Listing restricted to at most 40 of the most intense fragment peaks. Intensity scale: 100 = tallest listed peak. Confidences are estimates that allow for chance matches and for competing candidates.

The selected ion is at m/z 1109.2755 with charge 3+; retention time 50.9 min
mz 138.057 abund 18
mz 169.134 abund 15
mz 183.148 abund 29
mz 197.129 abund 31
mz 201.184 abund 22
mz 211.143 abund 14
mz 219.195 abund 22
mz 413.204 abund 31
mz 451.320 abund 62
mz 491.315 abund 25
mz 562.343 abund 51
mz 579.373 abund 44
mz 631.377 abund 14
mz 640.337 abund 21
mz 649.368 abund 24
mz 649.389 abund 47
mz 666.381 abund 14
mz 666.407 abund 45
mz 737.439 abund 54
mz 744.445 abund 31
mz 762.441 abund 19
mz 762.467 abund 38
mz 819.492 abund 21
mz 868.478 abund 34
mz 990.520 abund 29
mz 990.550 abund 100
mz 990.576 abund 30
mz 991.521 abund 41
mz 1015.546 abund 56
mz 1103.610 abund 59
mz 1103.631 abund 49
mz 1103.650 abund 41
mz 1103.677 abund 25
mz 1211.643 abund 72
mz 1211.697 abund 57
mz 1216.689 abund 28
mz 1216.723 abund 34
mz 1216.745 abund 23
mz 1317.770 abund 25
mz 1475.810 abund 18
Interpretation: [iTRAQ8plex]-SVASIGGNIITASPISDLNPVFMASGAK[iTRAQ8plex] - high
Error: -5.0 ppm; Share of listed intensity explained: 70%; Bond coverage: 17 of 27; Source protein: Xanthine dehydrogenase/oxidase (XDH, Q9MYW6); Residues: 342-369; Organism: Felis catus; Order not shown by the fragments: S1-V2, G7-N8, A12-S13, P14-N19, P20-V21, G26-A27
Fragment ions: 990.550: b8; 451.320: y1; 1103.610: p-NH3 3+; 1211.697: y9; 1015.546: y7; 737.439: y5; 562.343: b3; 1103.631: b9; 649.389: b4; 666.407: y4; 579.373: y3; 762.467: b5; 868.478: y6; 1216.723: b10; 197.129: int(PV); 744.445: b5-H2O; 413.204: int(PISD); 183.148: int(PI-CO); 1317.770: b11; 491.315: b2; 819.492: b6; 1475.810: b13; 169.134: int(PV-CO); 631.377: b4-H2O; 211.143: int(PI)

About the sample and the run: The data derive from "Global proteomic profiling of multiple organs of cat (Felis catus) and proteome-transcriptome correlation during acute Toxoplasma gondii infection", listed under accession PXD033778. The origin of the sample is Felis catus. Tissue lysed in urea/thiourea, trypsin digestion, 8-plex iTRAQ labelling, SCX into 20 fractions, nanoLC on C18, TripleTOF 5600 data-dependent acquisition. The sample: time: 7 days post-infection. Digestion: trypsin. Recorded on TripleTOF 5600.